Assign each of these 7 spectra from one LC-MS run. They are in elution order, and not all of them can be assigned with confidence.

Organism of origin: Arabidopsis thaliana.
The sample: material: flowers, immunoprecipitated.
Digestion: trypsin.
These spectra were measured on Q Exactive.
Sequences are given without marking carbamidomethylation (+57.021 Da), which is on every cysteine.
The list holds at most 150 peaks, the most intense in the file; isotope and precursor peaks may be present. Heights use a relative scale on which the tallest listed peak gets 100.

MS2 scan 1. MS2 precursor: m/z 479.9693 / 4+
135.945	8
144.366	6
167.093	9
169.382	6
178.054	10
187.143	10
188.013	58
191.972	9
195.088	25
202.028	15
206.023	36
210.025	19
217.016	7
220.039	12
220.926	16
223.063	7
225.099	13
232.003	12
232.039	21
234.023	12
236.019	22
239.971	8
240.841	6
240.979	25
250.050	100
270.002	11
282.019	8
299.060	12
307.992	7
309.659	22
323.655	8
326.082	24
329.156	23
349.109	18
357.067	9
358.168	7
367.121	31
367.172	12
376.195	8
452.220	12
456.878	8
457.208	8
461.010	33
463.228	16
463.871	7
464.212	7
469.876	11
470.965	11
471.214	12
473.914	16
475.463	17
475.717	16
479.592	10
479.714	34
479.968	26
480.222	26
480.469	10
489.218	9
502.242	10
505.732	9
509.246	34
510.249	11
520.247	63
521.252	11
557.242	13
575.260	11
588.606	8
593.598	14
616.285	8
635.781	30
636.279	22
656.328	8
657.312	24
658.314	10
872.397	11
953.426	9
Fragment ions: no ion series assigned
Proposed peptide: unassigned

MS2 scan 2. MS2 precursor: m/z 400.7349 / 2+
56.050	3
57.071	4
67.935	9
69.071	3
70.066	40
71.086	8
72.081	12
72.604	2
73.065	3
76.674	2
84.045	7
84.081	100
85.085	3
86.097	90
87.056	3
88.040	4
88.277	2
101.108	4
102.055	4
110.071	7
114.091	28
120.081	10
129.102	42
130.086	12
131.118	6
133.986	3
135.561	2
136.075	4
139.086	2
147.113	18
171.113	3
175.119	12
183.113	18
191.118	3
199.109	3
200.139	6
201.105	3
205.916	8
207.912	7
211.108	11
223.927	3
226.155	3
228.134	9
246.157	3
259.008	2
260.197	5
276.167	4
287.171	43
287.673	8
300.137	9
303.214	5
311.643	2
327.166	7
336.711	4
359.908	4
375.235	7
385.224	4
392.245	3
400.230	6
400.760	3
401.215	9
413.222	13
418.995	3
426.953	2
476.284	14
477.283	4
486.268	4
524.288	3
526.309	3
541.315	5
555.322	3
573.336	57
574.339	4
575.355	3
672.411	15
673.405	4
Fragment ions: 175.119 [y1 +R], 375.235 [y3 +LS], 476.284 [y4 +T], 573.336 [y5 +P], 287.171 [y5++], 228.134 [b2 +LN], 555.322 [y5-H2O], 211.108 [b2-NH3], 200.139 [a2], 70.066 [Imm-P], 86.097 [Imm-L/I], 87.056 [Imm-N], 287.673 [y5++ isotope], 477.283 [y4 isotope], 574.339 [y5 isotope]
Proposed peptide: LNPTLSR (toss-up, 45%); LNPTVTR (long shot, 15%)
Another sequence also explains some of the peaks.

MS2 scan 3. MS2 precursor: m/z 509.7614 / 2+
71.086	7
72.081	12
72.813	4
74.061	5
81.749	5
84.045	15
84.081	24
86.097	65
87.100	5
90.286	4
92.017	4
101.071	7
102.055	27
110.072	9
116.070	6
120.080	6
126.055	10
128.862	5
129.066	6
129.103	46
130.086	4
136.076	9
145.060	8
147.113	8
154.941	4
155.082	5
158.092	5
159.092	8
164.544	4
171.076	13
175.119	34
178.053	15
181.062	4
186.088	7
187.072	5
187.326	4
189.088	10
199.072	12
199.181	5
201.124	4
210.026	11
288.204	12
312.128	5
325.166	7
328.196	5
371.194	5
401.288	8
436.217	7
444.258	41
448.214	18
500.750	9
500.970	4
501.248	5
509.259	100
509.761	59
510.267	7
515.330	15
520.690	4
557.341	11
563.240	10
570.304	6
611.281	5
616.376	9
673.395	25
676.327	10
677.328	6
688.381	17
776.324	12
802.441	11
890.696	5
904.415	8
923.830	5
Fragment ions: 175.119 [y1 +R], 288.204 [y2 +I], 401.288 [y3 +L], 515.330 [y4 +N], 616.376 [y5 +T], 673.395 [y6 +G], 802.441 [y7 +E], 158.092 [y1-NH3], 328.196 [y6-H2O++], 199.072 [b2-H2O], 102.055 [a1], 189.088 [a2], 500.750 [parent-H2O++], 509.761 [parent++], 74.061 [Imm-T], 84.045 [Imm-E-H2O], 86.097 [Imm-L/I], 87.100 [Imm-L/I isotope], 501.248 [parent-H2O++ isotope], 510.267 [parent++ isotope]
Proposed peptide: ESEGTNLIR (near certain, 99%)

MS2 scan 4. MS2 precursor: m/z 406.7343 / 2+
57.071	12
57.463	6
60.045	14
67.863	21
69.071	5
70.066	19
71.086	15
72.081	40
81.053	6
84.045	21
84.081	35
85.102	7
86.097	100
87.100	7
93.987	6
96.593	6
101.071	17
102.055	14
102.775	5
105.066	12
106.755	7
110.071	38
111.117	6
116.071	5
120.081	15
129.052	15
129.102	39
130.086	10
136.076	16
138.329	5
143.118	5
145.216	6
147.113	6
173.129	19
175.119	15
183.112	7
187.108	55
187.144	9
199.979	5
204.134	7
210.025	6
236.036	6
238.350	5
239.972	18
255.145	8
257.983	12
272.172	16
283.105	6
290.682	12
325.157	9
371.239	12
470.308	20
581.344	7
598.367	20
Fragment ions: 175.119 [y1 +R], 272.172 [y2 +P], 371.239 [y3 +V], 470.308 [y4 +V], 598.367 [y5 +Q], 255.145 [y2-NH3], 581.344 [y5-NH3], 187.108 [a2], 70.066 [Imm-P], 72.081 [Imm-V], 84.045 [Imm-Q-NH3], 101.071 [Imm-Q]
Proposed peptide: DVQVVPR (very likely, 90%)

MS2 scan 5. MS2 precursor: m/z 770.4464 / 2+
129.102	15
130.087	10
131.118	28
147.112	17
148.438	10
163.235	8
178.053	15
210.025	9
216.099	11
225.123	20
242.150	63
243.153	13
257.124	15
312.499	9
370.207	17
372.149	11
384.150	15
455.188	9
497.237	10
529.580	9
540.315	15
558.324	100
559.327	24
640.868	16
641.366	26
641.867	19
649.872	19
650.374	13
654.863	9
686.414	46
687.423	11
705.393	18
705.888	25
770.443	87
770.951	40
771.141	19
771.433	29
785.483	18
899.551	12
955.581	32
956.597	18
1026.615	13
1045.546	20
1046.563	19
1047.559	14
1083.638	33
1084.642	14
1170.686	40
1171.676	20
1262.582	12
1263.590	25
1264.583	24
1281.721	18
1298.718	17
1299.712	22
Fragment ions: no ion series assigned
Proposed peptide: unidentified

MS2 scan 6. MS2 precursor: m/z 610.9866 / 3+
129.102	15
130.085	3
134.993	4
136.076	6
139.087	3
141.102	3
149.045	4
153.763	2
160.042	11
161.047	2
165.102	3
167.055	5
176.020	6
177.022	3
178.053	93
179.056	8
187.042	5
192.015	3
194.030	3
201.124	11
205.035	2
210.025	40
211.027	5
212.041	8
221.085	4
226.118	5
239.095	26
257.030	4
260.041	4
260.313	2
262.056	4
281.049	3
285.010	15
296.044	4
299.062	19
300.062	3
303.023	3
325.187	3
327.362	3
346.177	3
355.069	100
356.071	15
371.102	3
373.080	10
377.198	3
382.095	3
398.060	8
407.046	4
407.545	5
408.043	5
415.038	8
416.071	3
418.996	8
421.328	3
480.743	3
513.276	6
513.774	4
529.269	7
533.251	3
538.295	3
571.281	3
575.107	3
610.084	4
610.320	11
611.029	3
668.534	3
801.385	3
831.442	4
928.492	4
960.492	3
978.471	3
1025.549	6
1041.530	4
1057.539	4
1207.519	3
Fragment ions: no ion series assigned
Proposed peptide: unassigned

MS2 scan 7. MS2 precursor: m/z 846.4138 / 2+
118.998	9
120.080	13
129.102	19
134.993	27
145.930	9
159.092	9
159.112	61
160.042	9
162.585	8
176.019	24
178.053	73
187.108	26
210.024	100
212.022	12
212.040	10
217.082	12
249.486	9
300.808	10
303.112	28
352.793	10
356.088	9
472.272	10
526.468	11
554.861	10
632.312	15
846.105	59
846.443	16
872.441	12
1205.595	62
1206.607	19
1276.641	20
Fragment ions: 632.312 [y5], 1205.595 [y10], 1276.641 [y11 +A], 303.112 [b3 +GMN], 120.080 [Imm-F], 159.092 [Imm-W], 1206.607 [y10 isotope]
Proposed peptide: GMNLAPTFEVPSWSR (very likely, 90%)